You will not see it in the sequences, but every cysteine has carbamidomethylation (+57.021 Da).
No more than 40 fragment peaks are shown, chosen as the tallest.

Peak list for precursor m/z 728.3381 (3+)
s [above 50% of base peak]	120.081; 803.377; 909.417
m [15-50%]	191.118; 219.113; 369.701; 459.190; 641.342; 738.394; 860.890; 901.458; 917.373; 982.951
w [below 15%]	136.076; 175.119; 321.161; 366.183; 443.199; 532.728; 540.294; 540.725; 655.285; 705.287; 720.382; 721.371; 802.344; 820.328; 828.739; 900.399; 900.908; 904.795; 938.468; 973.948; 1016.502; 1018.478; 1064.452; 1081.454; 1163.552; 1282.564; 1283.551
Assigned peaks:
y15^2+ 909.417
Imm-F 120.081
y13^2+ 803.377
y6 738.394
b2 219.113
y16^2+ 982.951
y7 901.458
a2 191.118
y5 641.342
y14^2+ 860.890
y6^2+ 369.701
Imm-Y 136.076
y17^2+ 1018.478
y15-NH3^2+ 900.908
y1 175.119
y4 540.294
internal-PN(deam)GRND 655.285
y9 1163.552
y6-H2O 720.382
internal-N(deam)GRN 443.199
b3 366.183
y6-NH3 721.371
y16-H2O^2+ 973.948
Best match: FAFPN(deam)GRNDFDYPTFFAR
Confidence in the match: very high, 99%
Other candidates: none in contention
PTMs: deamidation on N5; Molecular formula: C104H135N25O28; Monoisotopic mass: 2181.9908 Da; Explained intensity: 81%; Backbone bonds with an ion: 11 of 17; Species: Homo sapiens; Order not shown by the fragments: G6-D9, F10-D11, F15-A17

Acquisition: The sample material stems from Homo sapiens. The peptides result from digestion with trypsin. Acquired with HCD fragmentation.